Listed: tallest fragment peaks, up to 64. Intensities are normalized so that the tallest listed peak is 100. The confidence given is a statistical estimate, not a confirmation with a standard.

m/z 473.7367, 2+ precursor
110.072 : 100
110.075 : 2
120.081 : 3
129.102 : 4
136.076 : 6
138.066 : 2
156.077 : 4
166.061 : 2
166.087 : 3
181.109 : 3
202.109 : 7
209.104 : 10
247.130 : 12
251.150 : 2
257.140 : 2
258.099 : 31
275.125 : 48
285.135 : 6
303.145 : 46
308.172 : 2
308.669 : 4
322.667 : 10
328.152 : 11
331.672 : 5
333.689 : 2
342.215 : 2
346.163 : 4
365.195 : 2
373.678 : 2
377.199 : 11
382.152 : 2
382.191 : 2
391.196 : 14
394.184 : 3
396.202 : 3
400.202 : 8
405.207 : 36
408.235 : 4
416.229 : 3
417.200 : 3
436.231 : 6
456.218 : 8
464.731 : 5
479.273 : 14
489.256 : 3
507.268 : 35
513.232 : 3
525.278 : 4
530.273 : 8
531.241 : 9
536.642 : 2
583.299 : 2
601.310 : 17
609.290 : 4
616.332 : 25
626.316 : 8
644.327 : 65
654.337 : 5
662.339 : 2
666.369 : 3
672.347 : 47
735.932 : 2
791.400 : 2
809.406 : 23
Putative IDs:
1) HHAAGGLHF (confidence 99%)
Monoisotopic mass: 945.4569 Da
Error: +2.0 ppm
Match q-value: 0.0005
Order not fixed by the main ion series: none
Peaks accounted for:
H immonium	110.072
F immonium	120.081
y1	166.087
b4^2+	209.104
a2	247.130
int. LH	251.150
b2	275.125
y2-H2O	285.135
y2	303.145
int. GLH	308.172
b7^2+	322.667
b3-H2O	328.152
b3	346.163
int. GGLH	365.195
b8-H2O^2+	382.191
b8^2+	391.196
y8^2+	405.207
y3	416.229
b4	417.200
parent-H2O^2+	464.731
b6-H2O	513.232
y5	530.273
b6	531.241
y6	601.310
a7	616.332
b7-H2O	626.316
b7	644.327
y7	672.347
y8	809.406

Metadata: Sample: Homo sapiens. Prep note: protease digestion skipped. Run on Orbitrap Fusion Lumos, fragmented with HCD.